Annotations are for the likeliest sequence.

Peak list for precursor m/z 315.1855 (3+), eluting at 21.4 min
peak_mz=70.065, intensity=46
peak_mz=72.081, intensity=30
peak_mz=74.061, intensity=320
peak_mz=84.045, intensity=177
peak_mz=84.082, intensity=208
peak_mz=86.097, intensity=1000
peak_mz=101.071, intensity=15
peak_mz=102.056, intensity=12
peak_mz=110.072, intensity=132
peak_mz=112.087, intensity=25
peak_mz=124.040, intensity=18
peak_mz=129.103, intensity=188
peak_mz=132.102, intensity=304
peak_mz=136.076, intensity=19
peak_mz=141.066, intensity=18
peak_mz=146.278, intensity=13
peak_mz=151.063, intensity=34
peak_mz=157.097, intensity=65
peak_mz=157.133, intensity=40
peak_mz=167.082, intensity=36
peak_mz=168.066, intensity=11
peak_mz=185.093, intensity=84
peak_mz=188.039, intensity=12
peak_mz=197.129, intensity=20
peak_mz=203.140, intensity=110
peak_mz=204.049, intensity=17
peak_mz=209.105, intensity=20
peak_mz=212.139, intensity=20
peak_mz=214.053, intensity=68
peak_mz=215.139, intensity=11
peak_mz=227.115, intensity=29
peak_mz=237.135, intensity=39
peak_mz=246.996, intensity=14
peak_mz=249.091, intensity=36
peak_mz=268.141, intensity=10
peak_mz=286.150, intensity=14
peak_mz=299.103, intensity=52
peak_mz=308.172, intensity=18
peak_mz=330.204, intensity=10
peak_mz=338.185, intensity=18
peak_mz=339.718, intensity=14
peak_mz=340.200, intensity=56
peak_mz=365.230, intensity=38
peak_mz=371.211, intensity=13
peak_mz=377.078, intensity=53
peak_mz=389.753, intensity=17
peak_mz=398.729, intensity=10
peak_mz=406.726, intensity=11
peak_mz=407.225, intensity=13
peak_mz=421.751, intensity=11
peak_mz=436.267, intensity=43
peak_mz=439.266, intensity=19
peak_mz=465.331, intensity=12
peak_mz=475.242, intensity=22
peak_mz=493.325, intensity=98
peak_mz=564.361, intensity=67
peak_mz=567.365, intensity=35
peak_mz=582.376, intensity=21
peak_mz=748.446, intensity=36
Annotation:
ion	m/z
imm(L/I)	86.10
a1	74.06
y1	132.10
imm(K-NH3)	84.08
imm(H)	110.07
y2	203.14
internal KKVH	493.33
b2-CH4SO	185.09
y3	340.20
internal KVHA	436.27
internal VH	237.14
internal KVH	365.23
b2	249.09
b7-CH4SO	748.45
y5	567.37
imm(V)	72.08
internal HA	209.11
y4	439.27
internal VHA	308.17
y7-CH4SO++	389.75
y6-NH3++	339.72
b6++	371.21
b7++	406.73
y7++	421.75
Top candidate: TM(+15.99)KKVHAL, probability 0.99
Molecular formula: C41H74N12O11S
Theoretical neutral mass: 942.5321 Da
Backbone bonds with an ion: 7 of 7
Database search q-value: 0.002
Protein: Tissue factor pathway inhibitor (TFPI, P10646)
Protein positions: 4-11
Precursor neutral mass: 942.535 Da

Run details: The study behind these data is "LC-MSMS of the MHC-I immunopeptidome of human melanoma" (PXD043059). This one is from Homo sapiens. Undigested sample; no protease applied. Recorded on orbitrap.